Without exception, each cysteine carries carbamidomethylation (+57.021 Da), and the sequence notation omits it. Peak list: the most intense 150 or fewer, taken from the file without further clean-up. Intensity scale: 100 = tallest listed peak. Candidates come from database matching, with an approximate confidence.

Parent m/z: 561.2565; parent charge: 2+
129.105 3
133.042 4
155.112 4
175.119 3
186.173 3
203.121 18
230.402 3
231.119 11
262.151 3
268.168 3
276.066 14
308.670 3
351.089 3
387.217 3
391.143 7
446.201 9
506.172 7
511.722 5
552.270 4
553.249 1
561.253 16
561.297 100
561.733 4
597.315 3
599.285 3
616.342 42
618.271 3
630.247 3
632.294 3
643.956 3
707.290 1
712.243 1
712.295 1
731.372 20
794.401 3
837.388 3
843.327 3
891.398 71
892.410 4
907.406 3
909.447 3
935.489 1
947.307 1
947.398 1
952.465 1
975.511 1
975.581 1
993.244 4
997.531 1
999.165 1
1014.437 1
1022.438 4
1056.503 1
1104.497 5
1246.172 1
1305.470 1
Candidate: VMCDPSGISR (0.99)
Modified residues: only the fixed ones
Calculated mass: 1120.5005 Da
Mass error: -1.8 ppm
Precursor neutral mass: 1120.498 Da
Peak annotations:
- 175.119: y1 +R
- 262.151: y2 +S
- 616.342: y6
- 308.670: y6++
- 731.372: y7 +D
- 891.398: y8 +C
- 446.201: y8++
- 1022.438: y9 +M
- 511.722: y9++
- 231.119: b2 +VM
- 391.143: b3 +C
- 506.172: b4 +D
- 947.398: b9
- 203.121: a2
- 561.253: parent++
- 276.066: internal CD
- 133.042: imm C(cam)

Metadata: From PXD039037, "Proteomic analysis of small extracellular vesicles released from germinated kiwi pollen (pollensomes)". Sampled organism(s): Actinidia chinensis. Experimental condition: material: extracellular vesicles from pollen; treatment: germinated pollen; medium: germination medium (10% sucrose, boric acid, calcium nitrate). Digestion protease: trypsin. Acquisition instrument: TripleTOF 6600.